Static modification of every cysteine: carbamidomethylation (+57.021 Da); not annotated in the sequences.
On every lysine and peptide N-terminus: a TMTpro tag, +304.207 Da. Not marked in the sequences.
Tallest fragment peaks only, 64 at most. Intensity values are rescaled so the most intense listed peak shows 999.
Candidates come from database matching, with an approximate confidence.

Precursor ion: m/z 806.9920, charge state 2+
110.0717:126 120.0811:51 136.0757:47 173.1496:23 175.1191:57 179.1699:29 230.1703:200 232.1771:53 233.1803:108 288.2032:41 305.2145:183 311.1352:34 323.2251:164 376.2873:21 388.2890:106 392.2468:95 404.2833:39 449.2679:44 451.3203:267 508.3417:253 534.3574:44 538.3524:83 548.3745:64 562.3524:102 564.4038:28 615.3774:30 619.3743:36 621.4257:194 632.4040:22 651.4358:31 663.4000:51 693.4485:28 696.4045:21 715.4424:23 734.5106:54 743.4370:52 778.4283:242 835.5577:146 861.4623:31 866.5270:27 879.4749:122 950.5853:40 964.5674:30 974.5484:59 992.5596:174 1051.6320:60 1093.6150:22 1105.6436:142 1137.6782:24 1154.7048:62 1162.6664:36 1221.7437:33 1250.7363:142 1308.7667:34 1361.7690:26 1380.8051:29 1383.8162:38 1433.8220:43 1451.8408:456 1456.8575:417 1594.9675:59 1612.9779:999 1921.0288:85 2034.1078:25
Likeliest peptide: SGLTDTILGK - very strong, 99%
Modified residues: only the fixed ones | Calculated monoisotopic mass: 1611.9693 Da | Explained intensity: 53% | Protein's organism: Python bivittatus
Fragment annotation:
110.0717 126 unknown
120.0811 51 unknown
136.0757 47 unknown
173.1496 23 unknown
175.1191 57 unknown
179.1699 29 unknown
230.1703 200 unknown
232.1771 53 unknown
233.1803 108 unknown
288.2032 41 unknown
305.2145 183 whole tag
311.1352 34 unknown
323.2251 164 unknown
376.2873 21 unknown
388.2890 106 unknown
392.2468 95 b1+
404.2833 39 unknown
449.2679 44 b2+
451.3203 267 y1+
508.3417 253 y2+
534.3574 44 a3+
538.3524 83 unknown
548.3745 64 unknown
562.3524 102 b3+
564.4038 28 unknown
615.3774 30 unknown
619.3743 36 unknown
621.4257 194 y3+
632.4040 22 unknown
651.4358 31 unknown
663.4000 51 b4+
693.4485 28 unknown
696.4045 21 unknown
715.4424 23 unknown
734.5106 54 y4+
743.4370 52 unknown
778.4283 242 b5+
835.5577 146 y5+
861.4623 31 b6-H2O+
866.5270 27 unknown
879.4749 122 b6+
950.5853 40 y6+
964.5674 30 a7+
974.5484 59 b7-H2O+
992.5596 174 b7+
1051.6320 60 y7+
1093.6150 22 unknown
1105.6436 142 b8+
1137.6782 24 unknown
1154.7048 62 unknown
1162.6664 36 b9+
1221.7437 33 y9+
1250.7363 142 unknown
1308.7667 34 unknown
1361.7690 26 unknown
1380.8051 29 unknown
1383.8162 38 unknown
1433.8220 43 unknown
1451.8408 456 unknown
1456.8575 417 unknown
1594.9675 59 unknown
1612.9779 999 precursor+
1921.0288 85 unknown
2034.1078 25 unknown

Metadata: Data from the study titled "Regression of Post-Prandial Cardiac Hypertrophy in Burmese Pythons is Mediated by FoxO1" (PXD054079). Organism: Python bivittatus. Sample details: material: heart ventricle tissue; mixed: pooled feeding timepoints (TMT multiplex). Proteolysis was carried out with trypsin. Spectra were acquired on Q Exactive HF-X. Charge deconvolution was applied to those fragments whose charge was readable.